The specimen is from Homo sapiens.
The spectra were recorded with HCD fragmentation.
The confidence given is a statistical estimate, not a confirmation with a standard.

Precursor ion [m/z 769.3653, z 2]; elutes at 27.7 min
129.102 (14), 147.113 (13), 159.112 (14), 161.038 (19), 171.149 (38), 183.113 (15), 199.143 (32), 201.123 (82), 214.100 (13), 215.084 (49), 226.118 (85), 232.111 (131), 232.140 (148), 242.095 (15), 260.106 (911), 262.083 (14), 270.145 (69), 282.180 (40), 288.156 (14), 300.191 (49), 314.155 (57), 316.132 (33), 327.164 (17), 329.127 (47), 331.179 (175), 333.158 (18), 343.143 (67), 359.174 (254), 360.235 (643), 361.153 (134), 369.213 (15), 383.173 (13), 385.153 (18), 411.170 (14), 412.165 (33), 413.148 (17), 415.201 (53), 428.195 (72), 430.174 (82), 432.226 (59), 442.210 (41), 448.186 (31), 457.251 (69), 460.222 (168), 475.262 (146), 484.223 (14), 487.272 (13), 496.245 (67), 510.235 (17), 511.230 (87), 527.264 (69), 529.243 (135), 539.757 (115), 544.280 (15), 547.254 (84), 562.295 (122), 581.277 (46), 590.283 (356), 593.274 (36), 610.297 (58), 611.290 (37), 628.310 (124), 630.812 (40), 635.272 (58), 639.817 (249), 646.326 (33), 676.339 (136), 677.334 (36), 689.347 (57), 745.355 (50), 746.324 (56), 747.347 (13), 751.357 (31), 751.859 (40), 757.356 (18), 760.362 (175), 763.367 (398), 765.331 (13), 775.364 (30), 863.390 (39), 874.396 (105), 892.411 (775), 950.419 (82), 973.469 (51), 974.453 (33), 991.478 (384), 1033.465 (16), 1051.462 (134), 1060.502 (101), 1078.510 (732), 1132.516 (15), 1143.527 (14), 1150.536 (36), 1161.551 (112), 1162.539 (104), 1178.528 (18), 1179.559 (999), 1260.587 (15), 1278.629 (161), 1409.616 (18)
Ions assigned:
y(1)-H2O	129.102
y(1)	147.113
internal-VV-CO	171.149
internal-VT-H2O	183.113
internal-VV	199.143
internal-VT	201.123
a(2)	232.111
b(2)-H2O	242.095
b(2)	260.106
internal-VTS-H2O	270.145
internal-VVT-H2O	282.180
internal-VTS	288.156
internal-VVT	300.191
a(3)	331.179
b(3)	359.174
y(3)	360.235
a(4)	432.226
b(4)-H2O	442.210
y(4)-H2O	457.251
b(4)	460.222
y(4)	475.262
y(9)²⁺	496.245
b(5)-H2O	529.243
y(10)²⁺	539.757
y(5)-H2O	544.280
b(5)	547.254
y(5)	562.295
y(11)-H2O²⁺	581.277
y(11)²⁺	590.283
b(6)-H2O	628.310
y(12)-H2O²⁺	630.812
y(12)²⁺	639.817
b(6)	646.326
y(6)	676.339
y(13)²⁺	689.347
y(7)-H2O	745.355
b(7)-H2O	757.356
precursor-H2O²⁺	760.362
y(7)	763.367
b(7)	775.364
y(8)-H2O	874.396
y(8)	892.411
y(9)-H2O	973.469
y(9)-NH3	974.453
y(9)	991.478
y(10)-H2O	1060.502
y(10)	1078.510
y(11)-H2O	1161.551
y(11)-NH3	1162.539
y(11)	1179.559
y(12)	1278.629
Sequence: C(cam)VVTSVESNSN(deam)GRK
Estimated confidence: 99%
Mods: carbamidomethylation on C1 and deamidation on N11 | Molecular formula: C60H104N20O25S | Error: -2.7 ppm | Matched intensity: 81% | Taxon: Homo sapiens | Order taken from the database: G12-R13